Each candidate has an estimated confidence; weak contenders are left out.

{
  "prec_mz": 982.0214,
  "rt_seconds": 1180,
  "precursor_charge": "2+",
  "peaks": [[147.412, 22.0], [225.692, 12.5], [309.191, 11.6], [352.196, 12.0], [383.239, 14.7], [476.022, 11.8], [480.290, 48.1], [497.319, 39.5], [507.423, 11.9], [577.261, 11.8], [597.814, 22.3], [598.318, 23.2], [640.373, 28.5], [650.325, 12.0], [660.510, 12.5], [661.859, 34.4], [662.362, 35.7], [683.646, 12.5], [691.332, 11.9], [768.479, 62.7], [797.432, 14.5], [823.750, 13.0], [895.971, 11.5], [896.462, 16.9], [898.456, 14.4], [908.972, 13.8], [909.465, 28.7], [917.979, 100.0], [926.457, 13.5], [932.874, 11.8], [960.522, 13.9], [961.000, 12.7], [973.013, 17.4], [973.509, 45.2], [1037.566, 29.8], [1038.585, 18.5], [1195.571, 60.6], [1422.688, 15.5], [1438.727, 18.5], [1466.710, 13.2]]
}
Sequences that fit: {"IGQQVDREPGDVATPPRK": "probable, 90%"}
PTMs: none | Formula: C83H139N27O28 | Monoisotopic mass: 1962.0283 Da | Precursor error: -0.0 ppm | Bond coverage: 6 of 17 | Stretches of unproven order: I1-D6, P9-D11, V12-T14, P15-R17
Ions assigned: 383.24 y3-NH3; 480.29 y4-NH3; 497.32 y4; 661.86 y12++; 662.36 y12++ isotope; 768.48 y7; 797.43 b7; 908.97 b17++; 926.46 b8; 973.01 prec-H2O++; 973.51 prec-NH3++; 1037.57 y10; 1195.57 b11; 1438.73 a14; 1466.71 b14

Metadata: The sample: run type: standard. Fragmentation was carried out by HCD. Source: synthetic peptides.